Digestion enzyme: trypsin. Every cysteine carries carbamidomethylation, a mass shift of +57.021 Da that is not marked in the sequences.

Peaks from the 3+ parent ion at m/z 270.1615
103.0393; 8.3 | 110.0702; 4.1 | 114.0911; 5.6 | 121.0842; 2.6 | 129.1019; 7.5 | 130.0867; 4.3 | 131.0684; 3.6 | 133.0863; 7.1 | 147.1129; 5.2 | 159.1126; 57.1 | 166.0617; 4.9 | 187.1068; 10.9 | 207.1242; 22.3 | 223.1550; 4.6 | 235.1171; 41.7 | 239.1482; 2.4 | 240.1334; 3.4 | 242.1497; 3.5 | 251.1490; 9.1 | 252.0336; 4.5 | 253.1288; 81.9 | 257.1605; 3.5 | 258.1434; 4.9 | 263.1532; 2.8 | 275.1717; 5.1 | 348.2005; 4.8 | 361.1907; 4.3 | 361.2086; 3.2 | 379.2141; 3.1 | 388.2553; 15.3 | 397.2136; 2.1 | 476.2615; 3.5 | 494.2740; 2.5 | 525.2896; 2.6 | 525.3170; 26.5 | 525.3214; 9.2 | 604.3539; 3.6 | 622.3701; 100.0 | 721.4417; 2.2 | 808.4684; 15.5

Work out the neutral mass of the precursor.
807.463 Da, i.e. (m/z − 1.00728) × 3.

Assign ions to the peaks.
147.1129 = y1 +K, 275.1717 = y2 +Q, 388.2553 = y3 +L, 525.3170 = y4 +H, 622.3701 = y5 +P, 721.4417 = y6 +V, 187.1068 = b2 +SV, 129.1019 = y1-H2O, 130.0867 = y1-NH3, 257.1605 = y2-H2O, 258.1434 = y2-NH3, 159.1126 = a2, 808.4684 = parent, 207.1242 = internal PH-CO, 223.1550 = internal HL-CO, 235.1171 = internal PH, 242.1497 = internal LQ, 251.1490 = internal HL, 348.2005 = internal PHL, 476.2615 = internal PHLQ, 110.0702 = H immonium

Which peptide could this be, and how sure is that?
SVPHLQK
Probability correct: 0.99